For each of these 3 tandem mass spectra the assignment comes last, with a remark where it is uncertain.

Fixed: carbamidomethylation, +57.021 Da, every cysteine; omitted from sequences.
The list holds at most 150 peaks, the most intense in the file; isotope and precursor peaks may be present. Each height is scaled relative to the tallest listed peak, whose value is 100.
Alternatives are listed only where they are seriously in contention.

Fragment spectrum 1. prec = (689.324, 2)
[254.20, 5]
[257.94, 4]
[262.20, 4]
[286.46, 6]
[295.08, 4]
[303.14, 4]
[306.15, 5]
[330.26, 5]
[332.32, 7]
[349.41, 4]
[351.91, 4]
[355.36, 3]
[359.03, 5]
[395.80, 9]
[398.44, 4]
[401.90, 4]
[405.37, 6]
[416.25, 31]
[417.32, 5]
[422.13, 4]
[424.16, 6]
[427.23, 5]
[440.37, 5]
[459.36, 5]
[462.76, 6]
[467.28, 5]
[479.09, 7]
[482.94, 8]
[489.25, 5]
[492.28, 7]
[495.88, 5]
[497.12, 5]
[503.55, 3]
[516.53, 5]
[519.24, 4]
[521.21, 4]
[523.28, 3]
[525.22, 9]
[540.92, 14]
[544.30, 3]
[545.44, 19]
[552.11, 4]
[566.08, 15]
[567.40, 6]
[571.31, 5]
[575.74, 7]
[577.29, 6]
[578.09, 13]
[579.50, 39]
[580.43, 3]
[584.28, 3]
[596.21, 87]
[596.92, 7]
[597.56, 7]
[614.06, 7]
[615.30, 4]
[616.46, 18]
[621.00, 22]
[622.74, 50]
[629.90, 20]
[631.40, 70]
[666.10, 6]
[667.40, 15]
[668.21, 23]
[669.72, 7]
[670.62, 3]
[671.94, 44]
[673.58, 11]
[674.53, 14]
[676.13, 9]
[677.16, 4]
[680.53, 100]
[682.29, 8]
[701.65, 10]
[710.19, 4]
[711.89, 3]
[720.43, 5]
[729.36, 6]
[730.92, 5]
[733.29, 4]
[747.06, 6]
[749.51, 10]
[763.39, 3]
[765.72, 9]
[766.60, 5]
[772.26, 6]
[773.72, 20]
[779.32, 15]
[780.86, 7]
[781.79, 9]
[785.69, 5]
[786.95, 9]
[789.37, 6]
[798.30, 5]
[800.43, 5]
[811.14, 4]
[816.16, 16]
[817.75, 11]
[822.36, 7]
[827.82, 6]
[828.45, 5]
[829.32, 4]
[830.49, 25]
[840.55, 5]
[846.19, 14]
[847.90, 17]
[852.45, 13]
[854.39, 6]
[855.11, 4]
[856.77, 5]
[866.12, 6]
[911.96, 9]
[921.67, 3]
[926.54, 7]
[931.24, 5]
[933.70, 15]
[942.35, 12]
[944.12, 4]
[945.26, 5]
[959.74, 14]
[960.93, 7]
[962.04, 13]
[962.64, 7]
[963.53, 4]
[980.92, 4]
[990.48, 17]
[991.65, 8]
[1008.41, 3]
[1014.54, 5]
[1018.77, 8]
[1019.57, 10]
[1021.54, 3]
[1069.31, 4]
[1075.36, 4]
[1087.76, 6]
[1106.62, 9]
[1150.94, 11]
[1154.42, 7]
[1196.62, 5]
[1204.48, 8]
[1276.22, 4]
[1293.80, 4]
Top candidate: ATVSS(ph)SVSYLQR (moderate, 65%) / ATVS(ph)SSVSYLQR (very low, 15%) / ATVSSS(ph)VSYLQR (very low, 10%) / AT(ph)VSSSVSYLQR (very low, 10%)
Localization is not certain.
Explained peaks for the leading candidate:
ion	m/z
b3-H2O	254.20
y2	303.14
y3	416.25
y3 isotope	417.32
y4	579.50
y4 isotope	580.43
parent-H2O(2+)	680.53
y7	852.45
y8	1019.57
y9	1106.62

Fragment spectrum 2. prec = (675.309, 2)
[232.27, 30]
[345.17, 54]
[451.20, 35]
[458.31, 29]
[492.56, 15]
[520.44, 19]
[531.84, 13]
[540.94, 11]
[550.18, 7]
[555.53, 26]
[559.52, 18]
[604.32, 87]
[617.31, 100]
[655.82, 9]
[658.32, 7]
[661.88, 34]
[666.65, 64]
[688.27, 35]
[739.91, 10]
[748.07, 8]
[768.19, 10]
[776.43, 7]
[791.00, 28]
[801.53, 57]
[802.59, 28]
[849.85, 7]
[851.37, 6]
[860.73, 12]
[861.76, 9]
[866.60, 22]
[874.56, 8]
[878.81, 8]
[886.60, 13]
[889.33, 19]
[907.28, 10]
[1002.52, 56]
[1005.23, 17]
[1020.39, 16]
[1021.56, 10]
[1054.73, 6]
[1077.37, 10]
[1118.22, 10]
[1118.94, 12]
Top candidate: TS(ph)S(ph)LLETLLGR (low, 55%) / T(ph)SS(ph)LLETLLGR (very low, 25%) / T(ph)S(ph)SLLETLLGR (very low, 15%)
Localization is not certain.
Explained peaks for the leading candidate:
ion	m/z
y2	232.27
y3	345.17
b4-H3PO4	451.20
y4	458.31
y9-H3PO4(2+)	492.56
y5	559.52
parent-H2O(2+)	666.65
y6	688.27
b6	791.00
y7	801.53
y7 isotope	802.59
b8-H3PO4	907.28
b8	1005.23
b9-H3PO4	1020.39
b9-H3PO4 isotope	1021.56
b10-H3PO4	1077.37
b9	1118.22

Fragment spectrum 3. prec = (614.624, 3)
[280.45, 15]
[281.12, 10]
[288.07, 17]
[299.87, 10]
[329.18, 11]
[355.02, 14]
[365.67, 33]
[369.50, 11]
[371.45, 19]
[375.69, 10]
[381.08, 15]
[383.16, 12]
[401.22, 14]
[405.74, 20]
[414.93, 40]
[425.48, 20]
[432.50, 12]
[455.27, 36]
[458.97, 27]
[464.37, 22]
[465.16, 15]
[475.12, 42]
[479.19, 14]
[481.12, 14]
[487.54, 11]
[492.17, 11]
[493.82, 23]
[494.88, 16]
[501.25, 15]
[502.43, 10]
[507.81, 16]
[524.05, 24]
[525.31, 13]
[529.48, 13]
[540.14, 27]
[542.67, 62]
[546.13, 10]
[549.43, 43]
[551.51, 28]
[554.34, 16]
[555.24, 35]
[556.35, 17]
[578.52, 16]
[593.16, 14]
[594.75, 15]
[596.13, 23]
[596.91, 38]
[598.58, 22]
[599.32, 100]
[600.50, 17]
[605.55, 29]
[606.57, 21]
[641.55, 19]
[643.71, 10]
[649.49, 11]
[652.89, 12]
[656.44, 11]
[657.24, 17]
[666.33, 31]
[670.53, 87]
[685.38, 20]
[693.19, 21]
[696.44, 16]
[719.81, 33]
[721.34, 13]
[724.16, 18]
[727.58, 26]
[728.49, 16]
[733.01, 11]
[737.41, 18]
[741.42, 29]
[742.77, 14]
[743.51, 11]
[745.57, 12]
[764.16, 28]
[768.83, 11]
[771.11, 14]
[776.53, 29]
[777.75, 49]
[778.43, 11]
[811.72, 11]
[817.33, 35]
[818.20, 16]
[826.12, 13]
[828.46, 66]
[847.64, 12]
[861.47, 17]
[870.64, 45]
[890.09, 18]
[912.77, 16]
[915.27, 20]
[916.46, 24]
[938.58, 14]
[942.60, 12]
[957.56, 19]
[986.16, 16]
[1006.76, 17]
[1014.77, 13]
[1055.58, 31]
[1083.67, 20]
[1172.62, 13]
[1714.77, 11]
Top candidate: S(ph)PLGPGGVGLVSAAS(ph)GSLR (high, 90%) / S(ph)PLGPGGVGLVSAASGS(ph)LR (very low, 10%)
Localization is not certain.
Explained peaks for the leading candidate:
ion	m/z
y7(2+)	371.45
y8(2+)	414.93
y4	432.50
y9(2+)	464.37
y5-H3PO4	501.25
b11(2+)	507.81
b12-H2O(2+)	542.67
y11(2+)	549.43
b12(2+)	551.51
y5	599.32
y5 isotope	600.50
b15-H3PO4(2+)	657.24
y6	670.53
b16-H3PO4(2+)	685.38
y16(2+)	733.01
y7	741.42
b8	745.57
b17(2+)	777.75
y8	828.46
y10-H3PO4	942.60
b11	1014.77
b13	1172.62

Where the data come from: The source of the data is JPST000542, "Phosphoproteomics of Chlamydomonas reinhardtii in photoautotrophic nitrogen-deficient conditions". For digestion, trypsin was used. Instrument | LTQ Orbitrap. The fragment scans are low resolution (about ±0.5 m/z).